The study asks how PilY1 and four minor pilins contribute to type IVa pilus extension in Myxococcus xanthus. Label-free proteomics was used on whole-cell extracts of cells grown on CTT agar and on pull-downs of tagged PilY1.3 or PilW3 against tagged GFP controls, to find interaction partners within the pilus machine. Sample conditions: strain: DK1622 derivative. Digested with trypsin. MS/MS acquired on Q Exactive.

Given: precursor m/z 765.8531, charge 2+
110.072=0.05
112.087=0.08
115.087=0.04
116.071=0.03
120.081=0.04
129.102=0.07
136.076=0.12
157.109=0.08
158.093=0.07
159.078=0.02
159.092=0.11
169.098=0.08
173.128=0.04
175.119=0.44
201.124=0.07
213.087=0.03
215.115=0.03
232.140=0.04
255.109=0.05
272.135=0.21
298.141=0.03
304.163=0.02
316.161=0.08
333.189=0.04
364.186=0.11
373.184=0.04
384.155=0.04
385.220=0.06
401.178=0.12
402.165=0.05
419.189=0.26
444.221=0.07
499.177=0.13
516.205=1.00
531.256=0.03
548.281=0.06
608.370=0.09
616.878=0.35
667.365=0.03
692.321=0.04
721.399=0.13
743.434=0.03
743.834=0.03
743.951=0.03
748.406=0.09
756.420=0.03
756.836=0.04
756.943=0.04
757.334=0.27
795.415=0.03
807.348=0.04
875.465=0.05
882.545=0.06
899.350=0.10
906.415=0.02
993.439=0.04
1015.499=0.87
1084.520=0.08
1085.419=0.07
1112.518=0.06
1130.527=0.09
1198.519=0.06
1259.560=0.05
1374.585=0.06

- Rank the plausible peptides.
  RDEDGYYWITGR
Assignment confidence: 99%

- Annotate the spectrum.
  112.087 -> immonium R-17; 136.076 -> immonium Y; 157.109 -> y1-18; 158.093 -> y1-17; 159.078 -> int TG; 159.092 -> immonium W; 175.119 -> y1; 215.115 -> y2-17; 232.140 -> y2; 255.109 -> b2-17; 272.135 -> b2; 316.161 -> y3-17; 333.189 -> y3; 373.184 -> a3; 384.155 -> b3-17; 401.178 -> b3; 499.177 -> b4-17; 516.205 -> b4; 757.334 -> precursor-17(2+); 795.415 -> y6; 899.350 -> b7; 1015.499 -> y8; 1112.518 -> y9-18; 1130.527 -> y9; 1198.519 -> b9; 1259.560 -> y10; 1374.585 -> y11

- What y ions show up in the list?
  y1, y2, y3, y6, y8, y9, y10 and y11.